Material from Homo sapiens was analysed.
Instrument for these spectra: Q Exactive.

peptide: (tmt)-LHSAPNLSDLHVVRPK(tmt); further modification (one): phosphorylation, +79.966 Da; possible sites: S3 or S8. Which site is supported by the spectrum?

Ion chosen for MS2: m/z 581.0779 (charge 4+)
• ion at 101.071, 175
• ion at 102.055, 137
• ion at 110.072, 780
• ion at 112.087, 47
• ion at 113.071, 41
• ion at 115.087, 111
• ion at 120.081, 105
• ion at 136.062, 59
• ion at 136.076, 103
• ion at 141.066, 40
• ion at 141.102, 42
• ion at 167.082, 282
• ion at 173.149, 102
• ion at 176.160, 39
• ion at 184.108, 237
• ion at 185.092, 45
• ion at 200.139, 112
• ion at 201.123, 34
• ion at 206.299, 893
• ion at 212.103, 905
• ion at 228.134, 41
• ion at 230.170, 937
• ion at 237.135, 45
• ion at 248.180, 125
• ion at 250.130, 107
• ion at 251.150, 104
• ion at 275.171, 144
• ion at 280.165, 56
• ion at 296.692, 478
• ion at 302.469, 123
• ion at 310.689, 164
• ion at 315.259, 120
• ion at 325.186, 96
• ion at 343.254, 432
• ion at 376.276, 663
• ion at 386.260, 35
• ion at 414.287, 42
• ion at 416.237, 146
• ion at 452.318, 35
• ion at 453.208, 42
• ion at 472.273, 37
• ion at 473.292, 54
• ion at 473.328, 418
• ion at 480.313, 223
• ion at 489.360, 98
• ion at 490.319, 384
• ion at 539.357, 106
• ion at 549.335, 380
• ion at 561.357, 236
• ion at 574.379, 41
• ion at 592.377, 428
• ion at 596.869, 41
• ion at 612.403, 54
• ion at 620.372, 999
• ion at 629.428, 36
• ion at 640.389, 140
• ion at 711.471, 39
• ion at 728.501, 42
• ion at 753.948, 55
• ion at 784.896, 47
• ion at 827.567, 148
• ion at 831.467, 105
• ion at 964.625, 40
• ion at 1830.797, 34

Judged by y9++ at 640.389 and y11++ at 753.948, the fit is to S3 and not to S8. The site is S3, and the peptide is written (tmt)-LHS(ph)APNLSDLHVVRPK(tmt).

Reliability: high, 99%
Ion assignments:
imm H: 110.07
imm R-NH3: 112.09
int PN-CO: 184.11
int NL-CO: 200.14
int LS: 201.12
int PN: 212.10
int NL: 228.13
whole tag: 230.17
int HV: 237.14
int LH: 251.15
b3-H3PO4++: 275.17
b4-H3PO4++: 310.69
a1: 315.26
int PNL: 325.19
b1: 343.25
y1: 376.28
y5++: 414.29
b6-H3PO4++: 416.24
a2: 452.32
int SDLH: 453.21
y2: 473.33
b2: 480.31
y7++: 539.36
b3-H3PO4: 549.34
y8++: 596.87
y3-NH3: 612.40
b4-H3PO4: 620.37
y3: 629.43
y9++: 640.39
y4-NH3: 711.47
y4: 728.50
y11++: 753.95
y5: 827.57
b6-H3PO4: 831.47
y6: 964.63